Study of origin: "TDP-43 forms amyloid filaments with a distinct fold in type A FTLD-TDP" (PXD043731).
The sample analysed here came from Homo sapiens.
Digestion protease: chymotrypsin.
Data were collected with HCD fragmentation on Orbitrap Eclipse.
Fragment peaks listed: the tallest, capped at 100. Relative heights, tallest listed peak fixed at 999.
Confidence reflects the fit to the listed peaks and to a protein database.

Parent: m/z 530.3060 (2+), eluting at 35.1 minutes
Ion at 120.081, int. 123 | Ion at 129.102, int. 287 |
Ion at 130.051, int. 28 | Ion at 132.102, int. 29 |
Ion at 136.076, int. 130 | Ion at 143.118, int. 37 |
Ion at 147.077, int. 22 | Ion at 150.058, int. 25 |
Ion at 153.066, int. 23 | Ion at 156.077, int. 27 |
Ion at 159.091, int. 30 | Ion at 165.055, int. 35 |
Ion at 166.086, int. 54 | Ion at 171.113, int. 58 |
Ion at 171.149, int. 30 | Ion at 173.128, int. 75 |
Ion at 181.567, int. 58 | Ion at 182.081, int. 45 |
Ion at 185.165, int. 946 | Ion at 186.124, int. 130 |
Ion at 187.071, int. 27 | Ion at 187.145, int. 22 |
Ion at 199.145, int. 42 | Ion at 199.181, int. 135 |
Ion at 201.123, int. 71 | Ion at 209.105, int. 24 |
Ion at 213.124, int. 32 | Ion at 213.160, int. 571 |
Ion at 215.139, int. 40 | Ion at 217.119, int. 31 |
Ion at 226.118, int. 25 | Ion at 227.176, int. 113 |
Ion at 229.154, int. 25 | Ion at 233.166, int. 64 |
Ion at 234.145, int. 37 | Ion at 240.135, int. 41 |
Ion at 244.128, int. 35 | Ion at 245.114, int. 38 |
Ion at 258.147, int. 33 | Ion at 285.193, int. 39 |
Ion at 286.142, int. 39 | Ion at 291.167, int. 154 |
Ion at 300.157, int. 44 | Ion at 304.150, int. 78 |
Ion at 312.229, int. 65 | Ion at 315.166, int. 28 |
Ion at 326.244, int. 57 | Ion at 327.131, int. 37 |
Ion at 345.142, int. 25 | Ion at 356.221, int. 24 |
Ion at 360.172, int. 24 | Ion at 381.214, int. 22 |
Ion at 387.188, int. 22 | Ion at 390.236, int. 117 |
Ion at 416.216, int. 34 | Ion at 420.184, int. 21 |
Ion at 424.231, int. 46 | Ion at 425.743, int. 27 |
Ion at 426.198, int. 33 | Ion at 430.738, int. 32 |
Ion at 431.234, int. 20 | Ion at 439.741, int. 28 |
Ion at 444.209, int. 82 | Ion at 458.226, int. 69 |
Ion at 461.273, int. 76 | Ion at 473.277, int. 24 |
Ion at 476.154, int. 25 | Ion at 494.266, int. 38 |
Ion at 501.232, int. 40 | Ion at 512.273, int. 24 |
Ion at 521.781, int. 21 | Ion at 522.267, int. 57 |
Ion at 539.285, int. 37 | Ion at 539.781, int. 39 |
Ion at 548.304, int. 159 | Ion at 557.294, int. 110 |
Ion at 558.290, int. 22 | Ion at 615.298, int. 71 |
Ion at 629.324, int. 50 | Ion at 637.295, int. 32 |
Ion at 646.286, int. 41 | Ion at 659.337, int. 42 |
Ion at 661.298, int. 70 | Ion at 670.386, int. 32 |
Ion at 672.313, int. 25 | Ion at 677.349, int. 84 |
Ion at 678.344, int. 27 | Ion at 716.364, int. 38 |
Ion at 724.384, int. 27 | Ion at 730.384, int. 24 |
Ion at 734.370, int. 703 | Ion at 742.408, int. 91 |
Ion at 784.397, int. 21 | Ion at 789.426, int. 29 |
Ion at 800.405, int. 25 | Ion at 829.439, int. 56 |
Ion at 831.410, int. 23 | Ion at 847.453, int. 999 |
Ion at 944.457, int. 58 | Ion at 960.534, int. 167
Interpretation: VLLGESAVGKS
Confidence in the match: very strong, 99%
Other contenders: n/a
Theoretical neutral mass: 1058.5972 Da; Cleavages seen: 9 of 10; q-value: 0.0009; Peptide ends: one end was not made by the enzyme; Stretches of unproven order: K10-S11
Fragment ions:
mz,ion
143.118,internal LG-CO
171.113,internal LG
185.165,a2
186.124,internal GK
187.071,internal GE
199.181,internal LL-CO
213.160,b2
217.119,y2-NH3
227.176,internal LL
234.145,y2
240.135,internal SAV-H2O
258.147,internal SAV
285.193,internal VGK
291.167,y3
300.157,internal LGE
315.166,internal SAVG
326.244,b3
345.142,internal GESA
387.188,internal LGES
390.236,y4
424.231,y9^2
461.273,y5
548.304,y6
659.337,y7-H2O
677.349,y7
716.364,y8-H2O
734.370,y8
829.439,y9-H2O
847.453,y9
960.534,y10